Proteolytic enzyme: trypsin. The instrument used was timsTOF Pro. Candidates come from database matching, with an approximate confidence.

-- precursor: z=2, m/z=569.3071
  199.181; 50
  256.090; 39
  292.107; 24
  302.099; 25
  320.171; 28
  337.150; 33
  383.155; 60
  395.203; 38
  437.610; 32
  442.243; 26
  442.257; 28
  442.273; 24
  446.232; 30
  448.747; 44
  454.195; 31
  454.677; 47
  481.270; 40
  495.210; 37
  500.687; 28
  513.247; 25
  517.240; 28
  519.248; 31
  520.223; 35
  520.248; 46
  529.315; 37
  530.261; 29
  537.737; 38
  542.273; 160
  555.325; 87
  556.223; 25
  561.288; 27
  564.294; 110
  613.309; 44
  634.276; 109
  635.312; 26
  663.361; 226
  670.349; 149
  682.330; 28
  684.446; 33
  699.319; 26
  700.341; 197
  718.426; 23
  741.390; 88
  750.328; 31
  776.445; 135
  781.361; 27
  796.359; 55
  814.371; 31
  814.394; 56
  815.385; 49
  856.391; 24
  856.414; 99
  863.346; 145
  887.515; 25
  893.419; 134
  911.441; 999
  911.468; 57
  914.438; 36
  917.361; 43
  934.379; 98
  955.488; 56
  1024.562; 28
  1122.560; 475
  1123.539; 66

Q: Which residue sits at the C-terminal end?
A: Arginine, i.e. R.

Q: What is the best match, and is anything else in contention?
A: ILPNSAFGYR 99%

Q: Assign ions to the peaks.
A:
- 199.181: a(2)
- 320.171: y(2)-H2O
- 395.203: y(3)
- 517.240: internal-PNSAF
- 542.273: y(4)
- 613.309: y(5)
- 682.330: y(6)-H2O
- 700.341: y(6)
- 814.394: y(7)
- 893.419: y(8)-H2O
- 911.441: y(8)

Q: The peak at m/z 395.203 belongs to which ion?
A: m/z: 395.203 | Ion: y(3) | Description: the last 3 residues (GYR), charge 1+